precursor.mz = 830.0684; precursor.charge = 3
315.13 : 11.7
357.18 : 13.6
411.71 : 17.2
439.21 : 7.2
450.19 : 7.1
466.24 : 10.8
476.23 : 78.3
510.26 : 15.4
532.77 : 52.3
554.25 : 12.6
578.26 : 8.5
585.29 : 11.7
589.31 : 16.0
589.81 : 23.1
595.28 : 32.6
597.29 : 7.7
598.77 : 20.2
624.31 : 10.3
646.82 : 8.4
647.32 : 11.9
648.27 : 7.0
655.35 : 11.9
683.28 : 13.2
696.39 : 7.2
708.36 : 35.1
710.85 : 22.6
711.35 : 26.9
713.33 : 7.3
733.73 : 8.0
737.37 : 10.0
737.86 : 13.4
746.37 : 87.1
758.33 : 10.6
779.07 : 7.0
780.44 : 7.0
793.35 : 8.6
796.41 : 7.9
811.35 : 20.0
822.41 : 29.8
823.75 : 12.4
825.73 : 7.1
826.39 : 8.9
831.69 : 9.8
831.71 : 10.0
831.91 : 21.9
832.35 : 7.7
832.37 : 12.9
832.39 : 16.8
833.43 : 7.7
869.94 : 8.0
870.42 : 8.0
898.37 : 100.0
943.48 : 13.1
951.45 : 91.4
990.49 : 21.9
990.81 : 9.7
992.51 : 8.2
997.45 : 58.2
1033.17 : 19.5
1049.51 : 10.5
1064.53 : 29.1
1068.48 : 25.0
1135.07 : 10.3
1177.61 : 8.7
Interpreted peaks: [(315.13, "int. DQA"), (357.18, "int. ELN"), (411.71, "b7^2"), (439.21, "y3"), (466.24, "b4"), (476.23, "b8^2"), (532.77, "b9^2"), (554.25, "y4"), (578.26, "b5-NH3"), (589.31, "b10^2"), (589.81, "b10^2 13C"), (595.28, "b5"), (598.77, "y10^2"), (646.82, "b11^2"), (647.32, "b11^2 13C"), (683.28, "y5"), (708.36, "b6"), (710.85, "b12^2"), (711.35, "b12^2 13C"), (737.37, "b13-H2O^2"), (737.86, "b13-NH3^2"), (746.37, "b13^2"), (811.35, "y6"), (822.41, "b7"), (898.37, "y7"), (951.45, "b8"), (997.45, "y8"), (1064.53, "b9"), (1068.48, "y9"), (1177.61, "b10")]
Likeliest peptide: HSLQELNELLDQAVSQEDYEK, 99%
Elemental formula: C106H166N28O41 | Precursor error: +2.7 ppm | Intensity explained: 71% | Bond coverage: 15 of 20 | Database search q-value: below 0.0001

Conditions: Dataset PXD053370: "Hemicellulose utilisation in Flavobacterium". Species of origin: Flavobacterium sp. F52. The sample: material: whole cells; medium: minimal A medium with glucose. The proteins underwent trypsin digestion. Note that the instrument was Orbitrap Fusion.